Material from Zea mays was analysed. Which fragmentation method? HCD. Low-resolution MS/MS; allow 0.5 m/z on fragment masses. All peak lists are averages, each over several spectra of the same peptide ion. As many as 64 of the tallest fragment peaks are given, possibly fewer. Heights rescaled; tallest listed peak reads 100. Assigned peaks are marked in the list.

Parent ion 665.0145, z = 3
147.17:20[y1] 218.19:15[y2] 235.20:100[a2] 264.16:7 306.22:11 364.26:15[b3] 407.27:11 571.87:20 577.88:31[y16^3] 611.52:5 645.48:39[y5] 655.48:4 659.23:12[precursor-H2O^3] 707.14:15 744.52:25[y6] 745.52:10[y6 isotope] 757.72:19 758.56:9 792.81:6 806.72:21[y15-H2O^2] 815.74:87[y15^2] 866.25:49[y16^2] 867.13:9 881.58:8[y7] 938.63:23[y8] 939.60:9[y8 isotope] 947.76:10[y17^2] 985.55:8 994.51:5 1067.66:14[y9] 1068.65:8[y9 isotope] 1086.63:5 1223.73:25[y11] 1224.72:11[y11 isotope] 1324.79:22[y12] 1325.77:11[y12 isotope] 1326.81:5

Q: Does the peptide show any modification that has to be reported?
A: No, none to report.

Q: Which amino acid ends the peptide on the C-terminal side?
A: K (lysine).

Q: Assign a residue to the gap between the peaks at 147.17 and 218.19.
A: gap=71.02; residue=alanine (A); residue mass=71.04

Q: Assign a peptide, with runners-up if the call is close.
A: VYTPAHTGVEGHVWQLAK
ID confidence: 0.99

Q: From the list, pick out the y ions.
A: y1, y2, y5, y6, y7, y8, y9, y11, y12, y15, y16 and y17.